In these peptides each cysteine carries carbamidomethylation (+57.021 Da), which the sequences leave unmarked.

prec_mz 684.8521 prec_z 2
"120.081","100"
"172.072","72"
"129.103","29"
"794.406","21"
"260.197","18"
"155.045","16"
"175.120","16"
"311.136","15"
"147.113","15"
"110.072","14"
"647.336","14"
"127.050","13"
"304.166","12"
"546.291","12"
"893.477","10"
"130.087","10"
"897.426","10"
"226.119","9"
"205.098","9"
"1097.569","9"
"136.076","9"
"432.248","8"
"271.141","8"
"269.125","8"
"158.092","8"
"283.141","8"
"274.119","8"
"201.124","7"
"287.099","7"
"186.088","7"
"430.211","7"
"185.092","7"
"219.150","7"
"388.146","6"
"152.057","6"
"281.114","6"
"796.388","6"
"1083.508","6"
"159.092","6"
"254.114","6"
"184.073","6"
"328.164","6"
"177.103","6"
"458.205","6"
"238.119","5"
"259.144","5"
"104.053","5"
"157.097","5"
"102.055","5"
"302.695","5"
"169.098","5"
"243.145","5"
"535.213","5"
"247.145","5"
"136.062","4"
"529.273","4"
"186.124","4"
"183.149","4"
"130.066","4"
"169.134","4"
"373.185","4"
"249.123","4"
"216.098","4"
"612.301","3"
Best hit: GNVGFVFTNGDLK with an M+1 precursor, probability 90%
Modified residues: none; Monoisotopic mass: 1366.6881 Da; Bond coverage: 10 of 12; Precursor neutral mass: 1367.690 Da (M+1 peak); Stretches of unproven order: G1-N2, G10-D11
Fragment assignments: 120.081 -> immonium F; 129.103 -> y1-H2O; 130.087 -> y1-NH3; 147.113 -> y1; 155.045 -> b2-NH3; 157.097 -> internal-VG; 172.072 -> b2; 177.103 -> internal-GF-CO; 205.098 -> internal-GF; 216.098 -> internal-TN; 219.150 -> internal-FV-CO; 243.145 -> a3; 247.145 -> internal-FV; 249.123 -> internal-FT; 254.114 -> b3-NH3; 260.197 -> y2; 271.141 -> b3; 287.099 -> internal-NGD; 304.166 -> internal-VGF; 311.136 -> b4-NH3; 328.164 -> b4; 388.146 -> internal-TNGD; 432.248 -> y4; 458.205 -> b5-NH3; 546.291 -> y5; 647.336 -> y6; 794.406 -> y7; 893.477 -> y8; 1097.569 -> y10

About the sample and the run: In terms of species, the sample is from Neurospora crassa. Conditions of this sample: strain: FGSC 2489; genotype: wild type; medium: Vogel's salts, pre-grown on 2% sucrose; treatment: glucomannodextrins; dose: 2 mM; time: 2 minute; extract: IMAC phosphopeptide enrichment. Protein cleavage by trypsin. The mass spectrometer was Q Exactive.